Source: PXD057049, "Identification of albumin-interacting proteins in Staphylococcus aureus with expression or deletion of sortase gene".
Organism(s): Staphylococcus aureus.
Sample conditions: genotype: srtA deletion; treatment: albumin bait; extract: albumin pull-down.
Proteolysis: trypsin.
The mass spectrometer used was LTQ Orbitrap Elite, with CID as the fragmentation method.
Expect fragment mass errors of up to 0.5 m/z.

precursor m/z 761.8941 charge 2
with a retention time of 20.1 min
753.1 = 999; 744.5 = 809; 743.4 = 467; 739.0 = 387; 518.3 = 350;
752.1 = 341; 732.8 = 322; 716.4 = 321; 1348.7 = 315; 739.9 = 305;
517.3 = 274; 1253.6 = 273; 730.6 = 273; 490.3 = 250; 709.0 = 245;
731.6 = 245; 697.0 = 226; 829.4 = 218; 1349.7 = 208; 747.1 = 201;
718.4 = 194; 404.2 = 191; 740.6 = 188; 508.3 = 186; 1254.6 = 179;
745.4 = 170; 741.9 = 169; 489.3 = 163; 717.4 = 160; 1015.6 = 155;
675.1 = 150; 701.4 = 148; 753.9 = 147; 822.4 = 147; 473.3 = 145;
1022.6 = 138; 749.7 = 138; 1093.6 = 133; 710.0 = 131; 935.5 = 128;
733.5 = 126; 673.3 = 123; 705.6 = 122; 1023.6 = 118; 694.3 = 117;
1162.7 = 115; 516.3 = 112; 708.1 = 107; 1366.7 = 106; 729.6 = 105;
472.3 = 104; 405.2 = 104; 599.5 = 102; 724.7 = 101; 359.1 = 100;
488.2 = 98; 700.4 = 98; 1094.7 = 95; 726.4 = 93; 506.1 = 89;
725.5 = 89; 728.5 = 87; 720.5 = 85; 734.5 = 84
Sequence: LRC(+57.02)ASIQK(+58.01)FGER
Est. probability: 0.75
Assignments: prec-H2O 2+ (753.1) | b11 (1348.7) | y10 (1253.6) | y4-H2O (490.3) | b7 (829.4) | b11 isotope (1349.7) | y4 (508.3) | y10 isotope (1254.6) | b8 (1015.6) | b6 (701.4) | y6 (822.4) | a4 (473.3) | y8 (1022.6) | y9 (1093.6) | y7 (935.5) | y11 2+ (705.6) | y5 (694.3) | b9 (1162.7) | y9 isotope (1094.7)